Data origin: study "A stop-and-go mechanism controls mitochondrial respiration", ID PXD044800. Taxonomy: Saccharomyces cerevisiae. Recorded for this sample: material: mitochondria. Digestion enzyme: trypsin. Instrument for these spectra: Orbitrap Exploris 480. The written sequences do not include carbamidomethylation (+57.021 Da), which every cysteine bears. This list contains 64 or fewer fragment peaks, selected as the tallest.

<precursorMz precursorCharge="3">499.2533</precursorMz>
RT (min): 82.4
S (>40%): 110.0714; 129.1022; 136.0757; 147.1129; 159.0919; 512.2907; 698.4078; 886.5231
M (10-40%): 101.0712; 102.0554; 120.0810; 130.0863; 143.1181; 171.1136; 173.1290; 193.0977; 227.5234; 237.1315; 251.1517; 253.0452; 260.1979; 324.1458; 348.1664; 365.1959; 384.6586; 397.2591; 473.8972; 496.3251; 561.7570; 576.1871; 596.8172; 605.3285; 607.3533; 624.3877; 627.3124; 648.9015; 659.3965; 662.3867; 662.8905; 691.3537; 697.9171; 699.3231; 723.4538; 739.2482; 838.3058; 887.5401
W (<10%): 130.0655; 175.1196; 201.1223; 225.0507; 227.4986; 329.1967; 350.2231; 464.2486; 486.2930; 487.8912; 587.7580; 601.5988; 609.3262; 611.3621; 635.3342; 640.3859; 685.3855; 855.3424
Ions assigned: 101.0712 = imm. Q, 110.0714 = imm. H, 129.1022 = y1-H2O+, 130.0863 = y1-NH3+, 136.0757 = imm. Y, 147.1129 = y1+, 159.0919 = imm. W, 251.1517 = int HI, 260.1979 = y2+, 324.1458 = int WH, 365.1959 = int QVH, 397.2591 = y3+, 496.3251 = y4+, 512.2907 = y8++, 596.8172 = y9-NH3++, 605.3285 = y9++, 607.3533 = y5-NH3+, 624.3877 = y5+, 691.3537 = y11++, 723.4538 = y6+, 855.3424 = b7-NH3+, 886.5231 = y7+
Peptide: NGDWHYVQVHIK (confidence 99%)
Mods: none | Theoretical neutral mass: 1494.7368 Da | Precursor error: +0.9 ppm | Matched intensity: 57% | Bonds covered: 10 of 11 | Protein's organism: Saccharomyces cerevisiae | Precursor neutral mass: 1494.738 Da | Stretches of unproven order: G2-D3